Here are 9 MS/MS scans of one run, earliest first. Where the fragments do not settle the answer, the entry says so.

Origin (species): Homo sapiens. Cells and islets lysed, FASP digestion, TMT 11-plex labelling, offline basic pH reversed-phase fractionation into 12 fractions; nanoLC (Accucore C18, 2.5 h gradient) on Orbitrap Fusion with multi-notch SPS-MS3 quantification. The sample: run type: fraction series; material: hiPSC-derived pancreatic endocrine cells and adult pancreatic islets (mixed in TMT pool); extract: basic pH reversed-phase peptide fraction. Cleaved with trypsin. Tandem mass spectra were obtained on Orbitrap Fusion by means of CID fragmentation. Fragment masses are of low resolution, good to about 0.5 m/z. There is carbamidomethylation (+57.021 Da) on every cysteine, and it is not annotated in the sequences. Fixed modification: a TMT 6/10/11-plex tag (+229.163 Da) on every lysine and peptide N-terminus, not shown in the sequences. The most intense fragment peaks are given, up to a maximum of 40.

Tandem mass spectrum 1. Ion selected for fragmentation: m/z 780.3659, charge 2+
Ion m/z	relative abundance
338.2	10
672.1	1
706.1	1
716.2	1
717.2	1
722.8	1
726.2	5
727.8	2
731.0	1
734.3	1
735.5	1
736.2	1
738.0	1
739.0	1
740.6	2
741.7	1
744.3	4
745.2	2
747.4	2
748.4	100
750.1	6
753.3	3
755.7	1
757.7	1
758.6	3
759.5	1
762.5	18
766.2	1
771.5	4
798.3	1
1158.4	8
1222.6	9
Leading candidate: unidentified

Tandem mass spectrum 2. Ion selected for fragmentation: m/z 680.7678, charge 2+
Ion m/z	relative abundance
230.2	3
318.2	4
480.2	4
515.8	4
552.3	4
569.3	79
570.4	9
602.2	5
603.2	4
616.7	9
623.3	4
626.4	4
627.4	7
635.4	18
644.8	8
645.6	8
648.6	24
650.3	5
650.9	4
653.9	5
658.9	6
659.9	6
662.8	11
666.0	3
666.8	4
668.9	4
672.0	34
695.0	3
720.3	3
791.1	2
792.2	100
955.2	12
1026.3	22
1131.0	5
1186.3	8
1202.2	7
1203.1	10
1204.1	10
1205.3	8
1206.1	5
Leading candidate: no reliable match

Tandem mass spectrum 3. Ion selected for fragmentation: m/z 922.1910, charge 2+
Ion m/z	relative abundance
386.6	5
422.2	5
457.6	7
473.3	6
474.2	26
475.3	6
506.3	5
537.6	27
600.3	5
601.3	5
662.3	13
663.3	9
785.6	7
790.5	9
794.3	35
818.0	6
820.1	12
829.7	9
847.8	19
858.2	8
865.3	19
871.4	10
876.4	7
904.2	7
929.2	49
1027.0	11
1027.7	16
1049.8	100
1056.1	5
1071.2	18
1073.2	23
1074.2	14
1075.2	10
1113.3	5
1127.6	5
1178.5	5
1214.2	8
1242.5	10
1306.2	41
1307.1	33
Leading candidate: no reliable match

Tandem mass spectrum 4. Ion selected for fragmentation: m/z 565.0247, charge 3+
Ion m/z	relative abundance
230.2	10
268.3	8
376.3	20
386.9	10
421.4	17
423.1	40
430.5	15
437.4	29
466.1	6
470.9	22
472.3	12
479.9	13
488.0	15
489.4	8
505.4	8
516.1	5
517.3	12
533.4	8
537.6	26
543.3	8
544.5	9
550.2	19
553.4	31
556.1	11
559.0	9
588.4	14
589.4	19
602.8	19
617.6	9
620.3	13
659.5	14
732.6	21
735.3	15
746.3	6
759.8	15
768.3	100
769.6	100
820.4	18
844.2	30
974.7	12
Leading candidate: GTQKPYALK
Chance of being right: 0.45
Could also be: none
Interpreted peaks: y1 (376.3) | b4(2+) (437.4) | y2-NH3 (472.3) | y2 (489.4) | b3 (516.1) | y3-NH3 (543.3) | y6(2+) (589.4) | b7(2+) (602.8) | b8(2+) (659.5) | y5 (820.4)

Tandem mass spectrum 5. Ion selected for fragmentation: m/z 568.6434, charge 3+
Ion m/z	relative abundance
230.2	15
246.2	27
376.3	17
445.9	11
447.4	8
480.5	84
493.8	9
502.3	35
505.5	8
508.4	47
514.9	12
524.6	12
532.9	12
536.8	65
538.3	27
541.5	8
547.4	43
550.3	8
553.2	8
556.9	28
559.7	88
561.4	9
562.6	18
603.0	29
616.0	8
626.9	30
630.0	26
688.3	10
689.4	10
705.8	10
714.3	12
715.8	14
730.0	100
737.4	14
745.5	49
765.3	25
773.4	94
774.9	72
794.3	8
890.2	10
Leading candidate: unassigned

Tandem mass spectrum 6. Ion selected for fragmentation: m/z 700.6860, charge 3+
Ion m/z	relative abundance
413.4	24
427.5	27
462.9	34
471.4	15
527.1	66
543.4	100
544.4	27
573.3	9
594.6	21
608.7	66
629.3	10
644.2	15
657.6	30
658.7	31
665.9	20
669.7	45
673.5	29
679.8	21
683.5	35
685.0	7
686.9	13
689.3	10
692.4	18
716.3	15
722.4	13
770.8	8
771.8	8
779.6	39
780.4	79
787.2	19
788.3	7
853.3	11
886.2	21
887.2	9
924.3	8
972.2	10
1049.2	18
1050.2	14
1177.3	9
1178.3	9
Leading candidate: unidentified

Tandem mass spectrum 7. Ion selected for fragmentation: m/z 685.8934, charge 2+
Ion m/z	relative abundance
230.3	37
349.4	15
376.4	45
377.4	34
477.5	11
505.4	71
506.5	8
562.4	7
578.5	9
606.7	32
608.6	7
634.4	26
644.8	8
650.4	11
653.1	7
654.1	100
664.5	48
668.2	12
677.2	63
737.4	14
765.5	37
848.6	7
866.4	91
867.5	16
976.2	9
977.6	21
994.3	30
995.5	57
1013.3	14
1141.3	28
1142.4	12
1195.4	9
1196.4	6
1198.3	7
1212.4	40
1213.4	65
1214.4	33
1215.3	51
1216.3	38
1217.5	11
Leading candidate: FEGSLMTK
Chance of being right: 0.65
Could also be: none
Interpreted peaks: a1 (349.4) | y1 (376.4) | y2 (477.5) | y3 (608.6) | b4 (650.4) | p-H2O(2+) (677.2) | y6-NH3 (848.6) | b7-H2O or y7-NH3 (977.6) | y7 (994.3) | b7 (995.5)

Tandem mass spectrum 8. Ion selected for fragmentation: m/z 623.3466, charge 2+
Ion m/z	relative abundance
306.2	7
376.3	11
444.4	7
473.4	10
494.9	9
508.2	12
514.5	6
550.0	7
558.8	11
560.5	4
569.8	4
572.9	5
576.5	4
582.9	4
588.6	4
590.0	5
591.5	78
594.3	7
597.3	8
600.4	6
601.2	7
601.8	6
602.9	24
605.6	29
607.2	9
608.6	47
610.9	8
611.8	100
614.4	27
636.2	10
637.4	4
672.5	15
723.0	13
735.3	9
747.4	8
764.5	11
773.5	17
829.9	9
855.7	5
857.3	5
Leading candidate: unidentified

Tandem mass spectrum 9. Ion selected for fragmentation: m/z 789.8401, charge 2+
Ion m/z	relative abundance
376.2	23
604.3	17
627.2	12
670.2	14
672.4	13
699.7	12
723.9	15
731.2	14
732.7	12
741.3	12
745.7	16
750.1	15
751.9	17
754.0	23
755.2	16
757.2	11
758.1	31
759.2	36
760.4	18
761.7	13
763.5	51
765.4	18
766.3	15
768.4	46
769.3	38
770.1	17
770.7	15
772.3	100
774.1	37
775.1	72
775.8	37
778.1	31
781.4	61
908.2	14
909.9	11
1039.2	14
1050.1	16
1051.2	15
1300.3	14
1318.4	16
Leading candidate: not identified